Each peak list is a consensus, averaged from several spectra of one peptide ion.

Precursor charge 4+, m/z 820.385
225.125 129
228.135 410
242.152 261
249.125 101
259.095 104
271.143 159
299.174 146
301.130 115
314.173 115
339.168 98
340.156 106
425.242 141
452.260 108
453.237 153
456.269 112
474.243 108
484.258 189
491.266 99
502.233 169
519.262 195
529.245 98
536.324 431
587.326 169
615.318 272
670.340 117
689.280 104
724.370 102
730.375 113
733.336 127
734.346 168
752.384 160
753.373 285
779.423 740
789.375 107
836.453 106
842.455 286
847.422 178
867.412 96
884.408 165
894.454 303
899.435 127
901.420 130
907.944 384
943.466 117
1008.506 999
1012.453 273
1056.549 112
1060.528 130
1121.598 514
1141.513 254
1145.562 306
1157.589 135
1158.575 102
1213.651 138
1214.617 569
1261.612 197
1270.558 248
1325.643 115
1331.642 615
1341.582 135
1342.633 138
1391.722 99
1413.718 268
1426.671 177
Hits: {"QLDLYHMQEEA(me3)PGM(ox)VFWHNDGWTIFR": "90%"}
PTMs: trimethylation on A11 and oxidation on M14
Formula: C151H212N38O41S2
Theoretical neutral mass: 3277.5114 Da
Intensity explained: 49%
Bonds covered: 8 of 25
Species: Escherichia coli
Order not fixed by the main ion series: Q1-L2, D3-M7, Q8-F16, G21-W22, T23-R26
Marked peaks: [(1008.51, "y8"), (779.42, "y6"), (1331.64, "y10"), (536.32, "y4"), (1145.56, "y9"), (894.45, "y7"), (753.37, "b6-NH3"), (1012.45, "b8-NH3"), (615.32, "b5-H2O"), (242.15, "b2"), (1141.51, "b9-NH3"), (1270.56, "b10-NH3"), (734.35, "int PGM(ox)VFW"), (884.41, "b7-NH3"), (752.38, "b6-H2O"), (453.24, "b4-NH3"), (901.42, "b7"), (225.13, "b2-NH3"), (301.13, "int YH"), (452.26, "b4-H2O"), (340.16, "b3-NH3"), (259.10, "int EE"), (339.17, "b3-H2O"), (529.25, "int DLYH")]

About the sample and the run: The sample is from Escherichia coli. Fragmentation | HCD.